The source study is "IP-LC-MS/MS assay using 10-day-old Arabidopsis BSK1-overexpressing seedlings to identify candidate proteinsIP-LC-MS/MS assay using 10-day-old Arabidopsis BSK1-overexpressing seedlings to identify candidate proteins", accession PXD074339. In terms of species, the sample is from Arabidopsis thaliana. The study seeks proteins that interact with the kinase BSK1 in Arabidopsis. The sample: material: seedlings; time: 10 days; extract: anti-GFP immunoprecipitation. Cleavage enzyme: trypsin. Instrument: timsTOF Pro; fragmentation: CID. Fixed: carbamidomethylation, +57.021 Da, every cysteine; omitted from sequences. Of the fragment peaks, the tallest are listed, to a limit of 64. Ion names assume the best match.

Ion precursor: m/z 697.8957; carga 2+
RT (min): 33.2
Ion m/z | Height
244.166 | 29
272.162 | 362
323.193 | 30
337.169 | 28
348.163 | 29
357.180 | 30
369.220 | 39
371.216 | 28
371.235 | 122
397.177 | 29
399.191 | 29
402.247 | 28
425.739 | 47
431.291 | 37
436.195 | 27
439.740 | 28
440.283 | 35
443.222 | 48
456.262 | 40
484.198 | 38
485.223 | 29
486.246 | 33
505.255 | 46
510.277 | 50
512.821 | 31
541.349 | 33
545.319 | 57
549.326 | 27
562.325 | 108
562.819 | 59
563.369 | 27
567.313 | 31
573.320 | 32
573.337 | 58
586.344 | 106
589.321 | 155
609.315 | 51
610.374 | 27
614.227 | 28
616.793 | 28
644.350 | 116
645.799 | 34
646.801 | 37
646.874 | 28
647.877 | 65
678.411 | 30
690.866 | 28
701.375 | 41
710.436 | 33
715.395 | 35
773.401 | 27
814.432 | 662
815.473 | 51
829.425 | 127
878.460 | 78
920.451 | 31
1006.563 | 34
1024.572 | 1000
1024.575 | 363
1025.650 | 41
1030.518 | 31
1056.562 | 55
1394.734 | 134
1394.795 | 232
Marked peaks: [(589.321, "y5+"), (814.432, "y7+ +PQ"), (1024.572, "y9+ +PL"), (562.325, "y10++ +V"), (272.162, "b3+ +TGL"), (371.235, "b4+ +V"), (563.369, "b6-H2O+"), (244.166, "a3+"), (1394.795, "prec+"), (337.169, "QHA internal"), (573.320, "PLPQH internal")]
Plausible peptides:
#1 TGLVPLPQHAAYK - 90%
Formula: C65H103N17O17
Explained intensity: 51%
Bonds covered: 4 of 12
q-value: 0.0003
Precursor neutral mass: 1393.777 Da
Order not shown by the fragments: T1-L3, P5-L6, P7-Q8, H9-K13